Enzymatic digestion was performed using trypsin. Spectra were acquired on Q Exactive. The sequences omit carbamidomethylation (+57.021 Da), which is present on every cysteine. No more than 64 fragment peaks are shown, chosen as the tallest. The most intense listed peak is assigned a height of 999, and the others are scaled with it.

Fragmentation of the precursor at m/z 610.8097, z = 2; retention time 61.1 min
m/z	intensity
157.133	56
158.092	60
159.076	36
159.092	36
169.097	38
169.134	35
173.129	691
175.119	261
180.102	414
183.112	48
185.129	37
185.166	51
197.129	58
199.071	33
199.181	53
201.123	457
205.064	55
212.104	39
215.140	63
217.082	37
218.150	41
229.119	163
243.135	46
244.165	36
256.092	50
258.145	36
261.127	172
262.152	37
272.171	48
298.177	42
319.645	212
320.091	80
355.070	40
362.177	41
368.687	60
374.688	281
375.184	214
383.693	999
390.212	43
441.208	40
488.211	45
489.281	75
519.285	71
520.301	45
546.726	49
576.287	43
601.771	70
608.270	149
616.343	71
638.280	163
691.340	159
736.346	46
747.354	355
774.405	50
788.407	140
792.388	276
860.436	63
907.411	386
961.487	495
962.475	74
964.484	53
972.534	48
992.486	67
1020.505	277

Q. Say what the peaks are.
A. 175.119 -> y1+ +R, 262.152 -> y2+ +S, 489.281 -> y4+ +NL, 691.340 -> y6+ +SD, 792.388 -> y7+ +T, 907.411 -> y8+ +D, 1020.505 -> y9+ +L, 201.123 -> b2+ +SL, 158.092 -> y1-NH3+, 183.112 -> b2-H2O+, 173.129 -> a2+

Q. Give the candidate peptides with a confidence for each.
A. SLLDTSDNLSR
Probability: 99%
Next best: none

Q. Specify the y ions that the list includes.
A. y1, y2, y4, y6, y7, y8 and y9.

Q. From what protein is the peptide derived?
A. GrpE protein homolog (THAPSDRAFT_33653, B8BZM1, Thalassiosira pseudonana), residues 69 to 79 (other genes whose proteins hold it: 1).

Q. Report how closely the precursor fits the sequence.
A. The calculated value is m/z 610.8095, and the resulting error is +0.3 ppm.